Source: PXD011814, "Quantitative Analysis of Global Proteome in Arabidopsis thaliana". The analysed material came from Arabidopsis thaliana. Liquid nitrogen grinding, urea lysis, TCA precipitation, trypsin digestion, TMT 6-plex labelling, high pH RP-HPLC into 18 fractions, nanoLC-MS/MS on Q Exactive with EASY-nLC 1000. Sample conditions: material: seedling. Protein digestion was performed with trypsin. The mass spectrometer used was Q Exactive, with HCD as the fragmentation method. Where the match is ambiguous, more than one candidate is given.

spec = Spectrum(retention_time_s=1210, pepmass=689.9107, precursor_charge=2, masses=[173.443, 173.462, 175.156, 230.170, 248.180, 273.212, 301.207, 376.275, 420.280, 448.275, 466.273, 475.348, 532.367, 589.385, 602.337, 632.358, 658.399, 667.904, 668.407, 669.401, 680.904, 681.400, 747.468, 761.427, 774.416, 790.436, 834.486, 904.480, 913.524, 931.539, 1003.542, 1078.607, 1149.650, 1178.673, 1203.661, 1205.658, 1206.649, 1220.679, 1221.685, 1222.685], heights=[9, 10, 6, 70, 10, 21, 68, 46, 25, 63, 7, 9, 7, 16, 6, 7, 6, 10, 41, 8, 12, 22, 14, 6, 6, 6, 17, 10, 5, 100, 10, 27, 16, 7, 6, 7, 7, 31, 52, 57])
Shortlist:
#1 (tmt)-AFPSGTGGVK(tmt) (high)
Modifications: a TMT 6/10/11-plex tag on the N-terminus and a TMT 6/10/11-plex tag on K10; Error: +3.4 ppm; Bonds covered: 8 of 9; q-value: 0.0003; Residues whose order the peaks leave open: G5-T6
Assigned peaks: [(230.170, "intact tag"), (273.212, "a1"), (301.207, "b1"), (376.275, "y1"), (420.280, "a2"), (448.275, "b2"), (466.273, "y8++"), (475.348, "y2"), (532.367, "y3"), (589.385, "y4"), (632.358, "b4"), (680.904, "precursor-H2O++"), (681.400, "precursor-NH3++"), (790.436, "b6"), (834.486, "y7"), (904.480, "b8"), (913.524, "y8-H2O"), (931.539, "y8"), (1003.542, "b9"), (1078.607, "y9")]